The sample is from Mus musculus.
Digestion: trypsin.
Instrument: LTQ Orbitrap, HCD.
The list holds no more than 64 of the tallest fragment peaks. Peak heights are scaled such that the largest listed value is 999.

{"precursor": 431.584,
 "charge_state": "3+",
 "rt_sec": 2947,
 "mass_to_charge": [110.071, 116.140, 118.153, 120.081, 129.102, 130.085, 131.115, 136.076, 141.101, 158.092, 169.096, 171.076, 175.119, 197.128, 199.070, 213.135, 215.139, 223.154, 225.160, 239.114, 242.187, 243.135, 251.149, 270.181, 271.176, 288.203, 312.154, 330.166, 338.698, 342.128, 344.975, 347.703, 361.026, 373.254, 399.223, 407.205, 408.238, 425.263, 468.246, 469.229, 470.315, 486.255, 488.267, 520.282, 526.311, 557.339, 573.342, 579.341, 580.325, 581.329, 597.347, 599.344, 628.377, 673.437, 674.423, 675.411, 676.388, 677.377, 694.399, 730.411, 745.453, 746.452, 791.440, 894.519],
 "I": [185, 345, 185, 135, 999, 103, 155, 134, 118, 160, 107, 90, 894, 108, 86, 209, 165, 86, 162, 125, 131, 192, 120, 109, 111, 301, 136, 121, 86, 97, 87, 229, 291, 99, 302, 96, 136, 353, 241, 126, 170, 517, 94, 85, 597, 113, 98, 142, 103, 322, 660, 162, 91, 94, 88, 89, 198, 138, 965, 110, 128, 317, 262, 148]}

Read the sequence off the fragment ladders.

Since the precursor at m/z 431.584 has charge 3+, its neutral mass is 1291.730 Da.

y series, reading in from the C-terminus, initial value water plus a proton (19.018):
y1 175.119: +156.101 = R
y2 288.203: +113.084 = L/I
y3 425.263: +137.060 = H
y4 526.311: +101.048 = T
y5 597.347: +71.036 = A
y6 694.399: +97.052 = P
y8 894.519: +200.120 = tentatively L/I + S, or T + V, order unknown
Step from the last y ion to MH+: 398.22 = a stretch of undetermined residues

b series, read from the N-terminus, starting from a proton (1.007):
b2 270.181: +269.174 = tentatively L/I + R, order unknown
b3 399.223: +129.042 = E
b4 486.255: +87.032 = S
b5 599.344: +113.089 = L/I

Partial sequence: [gap 269.174]ESLPATHLR. Leu and Ile weigh the same, so both are written L.

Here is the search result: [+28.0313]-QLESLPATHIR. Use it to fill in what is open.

269.174 Da is [+28.0313]-QL, whose residues add up to 269.174.
The whole peptide comes to 1291.725 Da, against 1291.730 measured.

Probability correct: 0.90
Annotated peaks: imm H = 110.07, a1 = 129.10, internal-PA-CO = 141.10, y1-NH3 = 158.09, internal-PA = 169.10, y1 = 175.12, y3^2 = 213.14, internal-LE-CO = 215.14, internal-HI-CO = 223.15, internal-TH = 239.11, a2 = 242.19, internal-LE = 243.14, internal-HI = 251.15, b2 = 270.18, y2-NH3 = 271.18, y2 = 288.20, internal-LES-H2O = 312.15, internal-LES = 330.17, y6-H2O^2 = 338.70, y6^2 = 347.70, b3 = 399.22, internal-PATH = 407.21, y3-NH3 = 408.24, y3 = 425.26, b4-H2O = 468.25, b4-NH3 = 469.23, b4 = 486.26, y4 = 526.31, y5-H2O = 579.34, y5-NH3 = 580.33, b5-H2O = 581.33, y5 = 597.35, b5 = 599.34, y6-H2O = 676.39, y6-NH3 = 677.38, y6 = 694.40, y8 = 894.52